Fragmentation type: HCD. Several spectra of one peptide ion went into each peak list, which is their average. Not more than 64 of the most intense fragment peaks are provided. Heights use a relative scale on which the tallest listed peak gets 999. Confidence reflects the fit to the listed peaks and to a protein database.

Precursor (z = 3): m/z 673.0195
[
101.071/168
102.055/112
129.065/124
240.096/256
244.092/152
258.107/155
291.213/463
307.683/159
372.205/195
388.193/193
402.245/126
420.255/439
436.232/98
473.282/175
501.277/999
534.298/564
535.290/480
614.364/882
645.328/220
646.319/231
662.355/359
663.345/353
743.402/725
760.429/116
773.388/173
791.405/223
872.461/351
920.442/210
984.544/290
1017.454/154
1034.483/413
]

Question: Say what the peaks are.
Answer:
- Imm-Q, 101.071
- Imm-E, 102.055
- internal EQ-H2O, 240.096
- internal NE, 244.092
- internal EQ, 258.107
- y1, 291.213
- b2, 388.193
- y2-H2O, 402.245
- y2, 420.255
- a3, 473.282
- b3, 501.277
- y3, 534.298
- b4, 614.364
- y4-NH3, 645.328
- y4, 662.355
- b5, 743.402
- y5-NH3, 773.388
- b7, 984.544

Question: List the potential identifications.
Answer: [iTRAQ4plex]-ENIIEQLNEQQNEK[iTRAQ4plex]
Estimated confidence: very high

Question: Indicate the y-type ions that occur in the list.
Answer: y1, y2, y3 and y4.

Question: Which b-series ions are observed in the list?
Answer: b2, b3, b4, b5 and b7.

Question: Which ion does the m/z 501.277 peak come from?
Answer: Ion: b3. m/z: 501.277. Corresponds to the first 3 residues (ENI), charge 1+.